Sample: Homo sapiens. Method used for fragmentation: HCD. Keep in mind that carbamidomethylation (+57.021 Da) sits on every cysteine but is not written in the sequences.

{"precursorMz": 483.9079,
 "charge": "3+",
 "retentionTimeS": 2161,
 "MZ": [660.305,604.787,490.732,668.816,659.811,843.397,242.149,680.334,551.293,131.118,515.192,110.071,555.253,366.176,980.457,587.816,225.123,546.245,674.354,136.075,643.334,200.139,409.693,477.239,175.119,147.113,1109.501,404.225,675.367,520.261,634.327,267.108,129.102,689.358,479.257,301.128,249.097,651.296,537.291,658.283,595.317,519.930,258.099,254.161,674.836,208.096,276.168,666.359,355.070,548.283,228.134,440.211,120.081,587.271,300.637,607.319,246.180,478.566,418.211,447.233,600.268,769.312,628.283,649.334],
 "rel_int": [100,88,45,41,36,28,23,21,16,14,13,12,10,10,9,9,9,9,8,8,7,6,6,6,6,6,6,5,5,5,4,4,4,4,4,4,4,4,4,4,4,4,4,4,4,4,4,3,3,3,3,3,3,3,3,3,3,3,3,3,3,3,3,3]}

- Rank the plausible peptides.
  {"IQVEHYEFQTR": 0.99}

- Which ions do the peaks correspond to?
  - 110.071: immonium H
- 120.081: immonium F
- 136.075: immonium Y
- 175.119: y1
- 200.139: internal QV-CO
- 225.123: b2-NH3
- 228.134: internal QV
- 242.149: b2
- 249.097: internal EH-H2O
- 267.108: internal EH
- 276.168: y2
- 301.128: internal HY
- 366.176: internal VEH
- 404.225: y3
- 490.732: y7^2
- 546.245: y8-H2O^2
- 551.293: y4
- 555.253: y8^2
- 604.787: y9^2
- 607.319: b5
- 659.811: y10-H2O^2
- 660.305: y10-NH3^2
- 668.816: y10^2
- 680.334: y5
- 843.397: y6
- 980.457: y7
- 1109.501: y8

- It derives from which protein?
  C-Jun-amino-terminal kinase-interacting protein 3 (MAPK8IP3, Q9UPT6), residues 124 to 134.

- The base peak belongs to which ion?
  m/z 660.305 corresponds to y10-NH3^2, i.e. the last 10 residues (QVEHYEFQTR), charge 2+ after loss of ammonia.